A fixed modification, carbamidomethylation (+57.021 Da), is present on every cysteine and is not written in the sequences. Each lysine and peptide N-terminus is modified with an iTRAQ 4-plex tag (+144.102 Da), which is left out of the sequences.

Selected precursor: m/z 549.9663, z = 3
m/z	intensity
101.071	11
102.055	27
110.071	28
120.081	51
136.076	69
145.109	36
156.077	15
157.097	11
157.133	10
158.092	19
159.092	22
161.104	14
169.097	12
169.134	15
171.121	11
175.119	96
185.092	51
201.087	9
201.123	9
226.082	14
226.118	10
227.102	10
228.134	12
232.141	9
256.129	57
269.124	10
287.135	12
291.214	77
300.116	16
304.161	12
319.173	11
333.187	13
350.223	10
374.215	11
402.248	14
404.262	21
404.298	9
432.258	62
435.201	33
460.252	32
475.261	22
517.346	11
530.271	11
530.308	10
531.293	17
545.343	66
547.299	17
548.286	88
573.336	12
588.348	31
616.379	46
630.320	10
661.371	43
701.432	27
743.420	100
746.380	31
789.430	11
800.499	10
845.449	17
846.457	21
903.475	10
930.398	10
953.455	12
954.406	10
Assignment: SSLLAENQILMER (secure, 99%)
Theoretical neutral mass: 1646.8783 Da
Precursor error: -0.8 ppm
Explained intensity: 39%
Bonds covered: 12 of 12
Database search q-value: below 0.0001
Organism: Mus musculus
Residues the ladder does not order: none
Ion assignments: 175.12: y1, 548.29: y4, 545.34: b4, 432.26: b3, 616.38: b5, 661.37: y5, 145.11: cleaved tag, 435.20: y3, 102.06: Imm-E, 404.26: a3, 158.09: y1-NH3, 287.14: y2-NH3, 304.16: y2, 517.35: a4, 101.07: Imm-Q, 530.27: y4-H2O, 319.17: b2, 789.43: y6, 903.48: y7, 232.14: b1

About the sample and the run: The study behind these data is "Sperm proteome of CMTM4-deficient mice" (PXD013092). Source organism: Mus musculus. Sample details: material: sperm; itraq mix: Cmtm4 knockout and wild type. The digest was prepared with trypsin. The instrument used was Q Exactive.